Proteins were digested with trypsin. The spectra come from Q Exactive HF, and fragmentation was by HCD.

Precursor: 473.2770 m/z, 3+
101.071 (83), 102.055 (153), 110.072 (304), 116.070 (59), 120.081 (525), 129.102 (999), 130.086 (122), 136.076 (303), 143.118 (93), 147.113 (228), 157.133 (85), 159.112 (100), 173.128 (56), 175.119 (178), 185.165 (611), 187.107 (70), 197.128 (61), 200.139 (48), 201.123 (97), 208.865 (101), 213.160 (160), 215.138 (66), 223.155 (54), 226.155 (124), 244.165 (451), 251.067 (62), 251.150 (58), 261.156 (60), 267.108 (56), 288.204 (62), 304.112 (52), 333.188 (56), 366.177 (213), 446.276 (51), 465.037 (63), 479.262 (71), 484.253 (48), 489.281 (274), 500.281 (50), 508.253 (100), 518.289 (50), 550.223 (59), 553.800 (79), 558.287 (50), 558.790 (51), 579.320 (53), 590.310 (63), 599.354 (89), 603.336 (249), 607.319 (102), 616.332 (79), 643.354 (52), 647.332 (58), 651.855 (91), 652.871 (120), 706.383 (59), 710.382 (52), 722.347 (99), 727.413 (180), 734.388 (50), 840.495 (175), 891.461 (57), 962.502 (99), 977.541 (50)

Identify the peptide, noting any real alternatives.
LVVEHIQVNAAPK
Match confidence: 0.99
Other contenders: n/a

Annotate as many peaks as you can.
101.07 Imm-Q; 102.06 Imm-E; 110.07 Imm-H; 129.10 y1-H2O; 130.09 y1-NH3; 147.11 y1; 185.17 a2; 213.16 b2; 226.16 y2-H2O; 244.17 y2; 366.18 int. VEH; 479.26 int. VEHI; 489.28 y9++; 500.28 y5; 508.25 int. EHIQ; 553.80 y10++; 579.32 b11-NH3++; 599.35 y6; 603.34 y11++; 652.87 y12++; 710.38 y7-NH3; 727.41 y7; 840.50 y8; 977.54 y9

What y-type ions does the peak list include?
y1, y2, y5, y6, y7, y8, y9, y10, y11 and y12.